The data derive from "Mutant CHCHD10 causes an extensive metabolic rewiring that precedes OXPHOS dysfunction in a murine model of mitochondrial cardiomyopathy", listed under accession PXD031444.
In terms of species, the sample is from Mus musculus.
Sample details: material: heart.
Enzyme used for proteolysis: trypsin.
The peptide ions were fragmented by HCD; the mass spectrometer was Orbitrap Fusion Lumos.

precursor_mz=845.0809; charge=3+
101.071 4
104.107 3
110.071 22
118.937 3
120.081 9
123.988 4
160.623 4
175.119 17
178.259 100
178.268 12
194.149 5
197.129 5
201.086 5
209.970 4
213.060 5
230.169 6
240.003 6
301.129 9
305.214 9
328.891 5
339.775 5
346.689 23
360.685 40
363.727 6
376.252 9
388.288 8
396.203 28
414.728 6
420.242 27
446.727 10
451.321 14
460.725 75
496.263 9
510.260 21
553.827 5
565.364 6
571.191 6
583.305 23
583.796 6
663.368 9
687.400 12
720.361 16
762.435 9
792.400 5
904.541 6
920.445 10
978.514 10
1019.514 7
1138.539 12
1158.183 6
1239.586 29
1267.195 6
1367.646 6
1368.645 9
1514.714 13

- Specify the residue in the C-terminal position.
  Residue: arginine (R).

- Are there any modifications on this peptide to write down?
  Yes, as follows: a TMTpro tag on the N-terminus and carbamidomethylation on C10.

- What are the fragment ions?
  y1 +R 175.119, y5 663.368, y6 +V 762.435, y8 +SE 978.514, y9 +C(cam) 1138.539, y10 +T 1239.586, y11 +Q 1367.646, y12 +F 1514.714, b1 +(tmtpro)-D 420.242, b2 +Y 583.305, b3 +H 720.361, b3^2 360.685, b4^2 +A 396.203, b5 +E 920.445, b5^2 460.725, b6 +V 1019.514, b6^2 510.260, b7^2 +F 583.796, internal-AE 201.086, internal-YH 301.129, Q immonium 101.071, H immonium 110.071, F immonium 120.081, whole tag 305.214, y11+i 1368.645

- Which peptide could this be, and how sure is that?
  (tmtpro)-DYHAEVFQTC(cam)SEVMMLIR - 99%

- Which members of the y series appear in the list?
  y1, y5, y6, y8, y9, y10, y11 and y12.